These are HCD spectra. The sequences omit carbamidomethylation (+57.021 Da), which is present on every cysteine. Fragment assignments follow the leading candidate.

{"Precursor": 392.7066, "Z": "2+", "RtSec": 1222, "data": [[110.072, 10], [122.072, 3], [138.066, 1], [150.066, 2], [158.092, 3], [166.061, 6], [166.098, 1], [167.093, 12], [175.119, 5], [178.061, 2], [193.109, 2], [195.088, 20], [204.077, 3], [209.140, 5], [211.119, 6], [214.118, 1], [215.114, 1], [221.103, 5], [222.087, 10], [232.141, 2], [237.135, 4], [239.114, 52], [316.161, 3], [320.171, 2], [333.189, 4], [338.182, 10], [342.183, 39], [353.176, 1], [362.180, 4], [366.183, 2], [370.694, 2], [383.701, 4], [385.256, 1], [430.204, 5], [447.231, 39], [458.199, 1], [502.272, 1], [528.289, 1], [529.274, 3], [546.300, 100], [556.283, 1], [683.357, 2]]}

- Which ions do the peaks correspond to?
  175.119 [y(1) +R] | 232.141 [y(2) +G] | 333.189 [y(3) +T] | 447.231 [y(4) +N] | 546.300 [y(5) +V] | 683.357 [y(6) +H] | 342.183 [y(6)++] | 239.114 [b(2) +TH] | 338.182 [b(3) +V] | 158.092 [y(1)-NH3] | 215.114 [y(2)-NH3] | 316.161 [y(3)-NH3] | 430.204 [y(4)-NH3] | 528.289 [y(5)-H2O] | 529.274 [y(5)-NH3] | 221.103 [b(2)-H2O] | 320.171 [b(3)-H2O] | 211.119 [a(2)] | 383.701 [p-H2O++] | 209.140 [int HV-CO] | 214.118 [int VN] | 237.135 [int HV] | 110.072 [imm H]

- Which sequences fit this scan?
  THVNTGR (confident, 99%)

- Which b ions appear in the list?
  b2 and b3.

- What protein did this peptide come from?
  Stromal cell-derived factor 2 (SDF2, Q99470), residues 95 to 101.